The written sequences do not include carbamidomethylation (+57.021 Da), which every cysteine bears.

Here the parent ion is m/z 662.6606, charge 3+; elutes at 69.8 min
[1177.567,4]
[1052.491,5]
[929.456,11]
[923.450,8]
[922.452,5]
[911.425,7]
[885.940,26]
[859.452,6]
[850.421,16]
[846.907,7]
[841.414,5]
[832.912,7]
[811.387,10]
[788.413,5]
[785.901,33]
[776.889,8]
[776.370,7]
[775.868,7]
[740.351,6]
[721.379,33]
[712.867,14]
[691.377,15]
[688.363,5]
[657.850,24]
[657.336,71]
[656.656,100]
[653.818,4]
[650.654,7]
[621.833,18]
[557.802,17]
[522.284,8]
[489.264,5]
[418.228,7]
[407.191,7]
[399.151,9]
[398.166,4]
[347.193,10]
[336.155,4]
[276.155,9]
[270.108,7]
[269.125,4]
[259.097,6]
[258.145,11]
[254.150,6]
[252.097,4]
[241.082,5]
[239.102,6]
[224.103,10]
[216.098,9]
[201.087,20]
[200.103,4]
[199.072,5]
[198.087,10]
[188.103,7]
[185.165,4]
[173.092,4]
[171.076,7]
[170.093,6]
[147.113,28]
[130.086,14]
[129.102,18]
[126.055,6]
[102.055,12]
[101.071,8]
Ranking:
1) QSAEEQAQARAQAQAAAEK, 0.99
Formula: C79H132N28O32; Precursor mass error: +1.9 ppm; Bond coverage: 14 of 18; Taxon: Homo sapiens; Observed mass: 1984.960 Da
Peak identities: 101.071 (a1), 102.055 (imm. E), 129.102 (y1-18), 130.086 (y1-17), 147.113 (y1), 173.092 (int AE-28), 188.103 (a2), 198.087 (b2-18), 199.072 (b2-17), 200.103 (int QA), 201.087 (int AE), 216.098 (b2), 258.145 (y2-18), 269.125 (b3-18), 270.108 (b3-17), 276.155 (y2), 347.193 (y3), 398.166 (b4-18), 399.151 (b4-17), 418.228 (y4), 489.264 (y5), 522.284 (y10(2+)), 557.802 (y11(2+)), 621.833 (y12(2+)), 656.656 (precursor-18(3+)), 688.363 (y7), 712.867 (y14-17(2+)), 721.379 (y14(2+)), 740.351 (b14-18(2+)), 775.868 (b15-18(2+)), 776.370 (b15-18(2+) M+1), 776.889 (y15-18(2+)), 785.901 (y15(2+)), 811.387 (b16-18(2+)), 841.414 (y16-18(2+)), 846.907 (b17-18(2+)), 850.421 (y16(2+)), 885.940 (y17(2+)), 911.425 (b18-18(2+)), 929.456 (y18(2+))

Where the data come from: Sample from Homo sapiens. Sample conditions: material: colorectal tissue, microdissected cells (FFPE); clinical group: adenoma. Proteins were digested with trypsin. Fragmentation by HCD.